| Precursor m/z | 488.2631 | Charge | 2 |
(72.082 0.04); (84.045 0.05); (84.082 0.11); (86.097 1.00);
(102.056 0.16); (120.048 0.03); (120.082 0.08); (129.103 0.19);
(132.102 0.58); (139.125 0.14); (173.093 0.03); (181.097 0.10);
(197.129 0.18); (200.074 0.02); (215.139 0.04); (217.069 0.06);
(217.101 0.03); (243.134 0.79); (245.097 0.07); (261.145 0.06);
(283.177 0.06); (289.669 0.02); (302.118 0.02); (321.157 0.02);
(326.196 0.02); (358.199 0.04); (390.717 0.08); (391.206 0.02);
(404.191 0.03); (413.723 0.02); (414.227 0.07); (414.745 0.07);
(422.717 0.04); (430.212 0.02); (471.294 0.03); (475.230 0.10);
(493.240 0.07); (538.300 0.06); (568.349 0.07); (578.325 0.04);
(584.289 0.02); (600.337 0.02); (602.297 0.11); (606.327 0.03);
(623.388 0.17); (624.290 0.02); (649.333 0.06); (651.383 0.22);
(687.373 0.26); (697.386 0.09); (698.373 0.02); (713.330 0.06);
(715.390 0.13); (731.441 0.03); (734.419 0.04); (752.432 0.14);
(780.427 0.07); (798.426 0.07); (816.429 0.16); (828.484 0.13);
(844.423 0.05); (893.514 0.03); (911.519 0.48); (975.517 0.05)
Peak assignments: immonium L/I = 86.097 | y2-H2O = 243.134 | y1 = 132.102 | b7-CH4SO = 651.383 | immonium E = 102.056 | a8 = 816.429 | b7 = 715.390 | y8 = 828.484 | b6 = 602.297 | immonium K-NH3 = 84.082 | b2-CH4SO = 181.097 | b8-CH4SO = 780.427 | b2 = 245.097 | internal PGKTAI = 568.349 | y8²⁺ = 414.745 | b6-CH4SO = 538.300 | y2 = 261.145 | internal PGK = 283.177 | immonium E-H2O = 84.045 | b8 = 844.423 | p = 975.517 | b8²⁺ = 422.717 | b7²⁺ = 358.199 | a2 = 217.101 | y7 = 731.441 | a1 = 120.048 | internal TA = 173.093 | b4 = 430.212 | b6-H2O = 584.289 | b3 = 302.118
First choice: M[Oxidation]PGKTAIEL (99%)
PTMs: oxidation on M1; Chemical formula: C42H74N10O14S; Precursor mass error: +1.0 ppm; Matched intensity: 61%; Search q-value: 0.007; From protein: tRNA (guanine(27)-N(2))-dimethyltransferase (TRMT1L, Q7Z2T5); Taxon: Homo sapiens

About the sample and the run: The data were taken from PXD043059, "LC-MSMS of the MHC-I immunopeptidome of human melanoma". Source organism: Homo sapiens. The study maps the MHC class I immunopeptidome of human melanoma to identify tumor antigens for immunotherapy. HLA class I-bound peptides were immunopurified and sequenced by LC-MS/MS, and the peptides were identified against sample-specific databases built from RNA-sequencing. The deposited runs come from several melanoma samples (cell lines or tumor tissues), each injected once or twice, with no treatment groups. Sample details: extract: MHC class I immunoprecipitated peptides. No protease digestion was performed before the peptides were measured. The instrument used was orbitrap.